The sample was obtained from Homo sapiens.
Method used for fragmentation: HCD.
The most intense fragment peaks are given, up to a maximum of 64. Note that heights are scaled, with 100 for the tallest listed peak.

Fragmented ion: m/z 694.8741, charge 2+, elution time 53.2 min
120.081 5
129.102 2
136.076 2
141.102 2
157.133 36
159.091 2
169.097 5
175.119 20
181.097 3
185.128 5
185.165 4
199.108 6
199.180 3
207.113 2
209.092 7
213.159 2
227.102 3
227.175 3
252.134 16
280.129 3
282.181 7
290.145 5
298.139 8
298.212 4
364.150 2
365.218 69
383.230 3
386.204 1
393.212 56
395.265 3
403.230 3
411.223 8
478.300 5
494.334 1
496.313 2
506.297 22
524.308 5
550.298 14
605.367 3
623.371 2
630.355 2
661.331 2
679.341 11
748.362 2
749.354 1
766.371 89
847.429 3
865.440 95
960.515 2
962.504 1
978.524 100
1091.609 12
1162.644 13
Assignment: EPAILVSEFLDR, probability 0.99
PTMs: none | Precursor mass error: -0.8 ppm | Explained intensity: 85% | Cleavages seen: 11 of 11 | Organism: Homo sapiens | Order taken from the database: none
Peaks accounted for:
| m/z | ion |
|---|---|
| 175.12 | y1 |
| 290.15 | y2 |
| 403.23 | y3 |
| 550.30 | y4 |
| 679.34 | y5 |
| 766.37 | y6 |
| 865.44 | y7 |
| 978.52 | y8 |
| 1091.61 | y9 |
| 1162.64 | y10 |
| 630.36 | y11²⁺ |
| 227.10 | b2 |
| 298.14 | b3 |
| 411.22 | b4 |
| 524.31 | b5 |
| 623.37 | b6 |
| 386.20 | y3-NH3 |
| 661.33 | y5-H2O |
| 748.36 | y6-H2O |
| 847.43 | y7-H2O |
| 960.52 | y8-H2O |
| 209.09 | b2-H2O |
| 280.13 | b3-H2O |
| 393.21 | b4-H2O |
| 506.30 | b5-H2O |
| 605.37 | b6-H2O |
| 199.11 | a2 |
| 383.23 | a4 |
| 496.31 | a5 |
| 141.10 | internal PA-CO |
| 157.13 | internal AI-CO |
| 169.10 | internal PA |
| 185.13 | internal AI |
| 185.17 | internal LV-CO |
| 199.18 | internal IL-CO |
| 213.16 | internal LV |
| 227.18 | internal IL |
| 282.18 | internal PAI |
| 298.21 | internal AIL |
| 364.15 | internal SEF |
| 395.27 | internal PAIL |
| 494.33 | internal PAILV |
| 120.08 | Imm-F |